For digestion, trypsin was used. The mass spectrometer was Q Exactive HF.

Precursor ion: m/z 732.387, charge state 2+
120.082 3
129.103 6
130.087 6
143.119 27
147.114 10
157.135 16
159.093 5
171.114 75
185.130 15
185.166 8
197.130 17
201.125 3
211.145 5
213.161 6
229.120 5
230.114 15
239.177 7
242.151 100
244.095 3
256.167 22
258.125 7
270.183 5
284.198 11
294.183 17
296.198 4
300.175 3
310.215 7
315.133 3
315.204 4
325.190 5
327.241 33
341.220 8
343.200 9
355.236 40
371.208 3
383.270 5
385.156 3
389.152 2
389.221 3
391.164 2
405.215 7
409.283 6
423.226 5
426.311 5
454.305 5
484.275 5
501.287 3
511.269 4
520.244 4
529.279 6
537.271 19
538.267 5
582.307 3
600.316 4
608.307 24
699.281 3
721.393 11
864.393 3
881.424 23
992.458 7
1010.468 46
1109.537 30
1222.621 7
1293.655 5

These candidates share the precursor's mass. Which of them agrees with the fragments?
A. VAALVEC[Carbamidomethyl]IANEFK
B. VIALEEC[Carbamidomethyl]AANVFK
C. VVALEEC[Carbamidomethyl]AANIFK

A

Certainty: secure, 99%
Peak annotations:
147.114  y(1)
294.183  y(2)
423.226  y(3)
537.271  y(4)
608.307  y(5)
721.393  y(6)
881.424  y(7)
1010.468  y(8)
1109.537  y(9)
1222.621  y(10)
1293.655  y(11)
171.114  b(2)
242.151  b(3)
355.236  b(4)
454.305  b(5)
129.103  y(1)-H2O
130.087  y(1)-NH3
405.215  y(3)-H2O
520.244  y(4)-NH3
864.393  y(7)-NH3
992.458  y(8)-H2O
143.119  a(2)
327.241  a(4)
426.311  a(5)
157.135  internal-AL-CO
185.130  internal-AL
185.166  internal-LV-CO
201.125  internal-VE-CO
213.161  internal-LV
229.120  internal-VE
244.095  internal-NE
256.167  internal-AAL
284.198  internal-ALV
315.133  internal-ANE
389.152  internal-VEC[Carbamidomethyl]
391.164  internal-NEF
120.082  imm(F)